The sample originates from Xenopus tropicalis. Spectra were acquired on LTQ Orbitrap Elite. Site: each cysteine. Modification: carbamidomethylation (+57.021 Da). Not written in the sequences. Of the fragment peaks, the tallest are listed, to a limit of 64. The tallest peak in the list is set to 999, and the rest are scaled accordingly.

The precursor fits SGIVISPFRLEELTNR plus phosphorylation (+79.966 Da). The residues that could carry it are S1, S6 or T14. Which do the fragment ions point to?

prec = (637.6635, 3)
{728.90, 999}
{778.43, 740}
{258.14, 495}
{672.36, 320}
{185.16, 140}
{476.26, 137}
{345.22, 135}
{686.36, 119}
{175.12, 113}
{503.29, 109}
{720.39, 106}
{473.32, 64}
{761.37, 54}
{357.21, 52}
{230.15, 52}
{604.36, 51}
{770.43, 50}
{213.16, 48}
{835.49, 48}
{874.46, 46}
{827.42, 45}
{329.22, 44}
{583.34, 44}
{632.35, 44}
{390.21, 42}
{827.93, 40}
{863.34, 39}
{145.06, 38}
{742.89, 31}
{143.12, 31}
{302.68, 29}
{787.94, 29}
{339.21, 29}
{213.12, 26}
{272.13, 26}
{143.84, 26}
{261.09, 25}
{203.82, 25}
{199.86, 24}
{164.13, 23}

Evidence: b3 at 258.14, b4 at 357.21 and y13++ at 827.42. Fits S6. Does not fit S1. Evidence: y4 at 503.29, y6 at 761.37 and y7 at 874.46. Fits S6. Does not fit T14. The modification is placed on S6, which gives SGIVIS(ph)PFRLEELTNR.

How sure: 99%
Fragment matches: 145.06 [b2], 175.12 [y1], 185.16 [IV-CO internal], 213.16 [IV internal], 230.15 [a3], 258.14 [b3], 272.13 [y2-NH3], 329.22 [a4], 339.21 [b4-H2O], 357.21 [b4], 390.21 [y3], 503.29 [y4], 632.35 [y5], 672.36 [y11-H3PO4++], 728.90 [y12-H3PO4++], 761.37 [y6], 778.43 [y13-H3PO4++], 827.42 [y13++], 874.46 [y7]